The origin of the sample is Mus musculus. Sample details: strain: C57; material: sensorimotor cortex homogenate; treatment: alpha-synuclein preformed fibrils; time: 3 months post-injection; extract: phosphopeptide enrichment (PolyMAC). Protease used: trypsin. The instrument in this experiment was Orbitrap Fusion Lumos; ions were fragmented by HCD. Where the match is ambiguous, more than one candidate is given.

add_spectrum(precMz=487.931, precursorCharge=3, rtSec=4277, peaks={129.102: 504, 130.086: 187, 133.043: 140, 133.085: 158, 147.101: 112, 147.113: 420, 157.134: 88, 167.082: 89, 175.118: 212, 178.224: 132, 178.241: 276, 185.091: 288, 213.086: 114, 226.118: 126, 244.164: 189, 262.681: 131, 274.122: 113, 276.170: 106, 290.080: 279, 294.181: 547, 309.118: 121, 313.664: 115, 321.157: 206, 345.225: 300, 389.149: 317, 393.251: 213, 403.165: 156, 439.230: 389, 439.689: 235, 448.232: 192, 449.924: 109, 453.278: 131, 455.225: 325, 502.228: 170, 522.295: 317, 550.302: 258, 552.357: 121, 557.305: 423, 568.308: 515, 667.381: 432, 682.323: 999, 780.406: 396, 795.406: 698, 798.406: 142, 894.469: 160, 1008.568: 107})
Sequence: DPNKLVLC(cam)EVFK, 99%
PTMs: carbamidomethylation on C8
Monoisotopic mass: 1460.7697 Da
Intensity explained: 66%
Backbone bonds with an ion: 9 of 11
Taxon: Mus musculus
Observed mass: 1460.771 Da
Order not shown by the fragments: D1-P2, N3-K4
Matched peaks:
* 147.113 = y1
* 294.181 = y2
* 393.251 = y3
* 522.295 = y4
* 682.323 = y5
* 795.406 = y6
* 894.469 = y7
* 213.086 = b2
* 455.225 = b4
* 568.308 = b5
* 667.381 = b6
* 129.102 = y1-H2O
* 130.086 = y1-NH3
* 276.170 = y2-H2O
* 439.230 = y7-NH3++
* 309.118 = b3-H2O
* 550.302 = b5-H2O
* 185.091 = a2
* 274.122 = int(LC(cam))
* 290.080 = int(C(cam)E)
* 389.149 = int(C(cam)EV)
* 403.165 = int(LC(cam)E)
* 453.278 = int(PNKL)
* 133.043 = immonium C(cam)